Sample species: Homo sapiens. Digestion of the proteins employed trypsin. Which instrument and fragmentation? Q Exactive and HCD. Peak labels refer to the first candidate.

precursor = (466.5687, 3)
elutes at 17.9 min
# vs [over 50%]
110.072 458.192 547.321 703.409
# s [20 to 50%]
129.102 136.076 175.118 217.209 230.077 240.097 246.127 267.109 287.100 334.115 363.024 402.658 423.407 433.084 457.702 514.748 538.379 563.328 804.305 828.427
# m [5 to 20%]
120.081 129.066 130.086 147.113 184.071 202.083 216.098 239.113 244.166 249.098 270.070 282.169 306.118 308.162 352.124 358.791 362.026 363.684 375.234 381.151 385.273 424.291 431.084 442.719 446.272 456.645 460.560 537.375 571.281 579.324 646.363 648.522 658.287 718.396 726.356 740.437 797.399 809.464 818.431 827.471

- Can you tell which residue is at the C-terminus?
  R (arginine).

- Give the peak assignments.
  136.076 (immonium Y), 175.118 (y1), 239.113 (b2-H2O), 240.097 (b2-NH3), 282.169 (y4^2), 363.684 (y5^2), 442.719 (y7^2), 460.560 (precursor-H2O^3), 514.748 (y9^2), 563.328 (y4), 571.281 (y10^2), 726.356 (y5), 797.399 (y6)

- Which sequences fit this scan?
  QQIGSSAM[Dioxidation]PYKR
P(correct): 0.90

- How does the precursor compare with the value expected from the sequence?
  The mass error is +5.3 ppm, as the calculated m/z is 466.5662.

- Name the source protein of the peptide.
  Adenylosuccinate lyase (ADSL, P30566), residues 285 to 296.

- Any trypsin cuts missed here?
  Cleavage was missed after K11, for a total of 1.

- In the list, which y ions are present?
  y1, y4, y5, y6, y7, y9 and y10.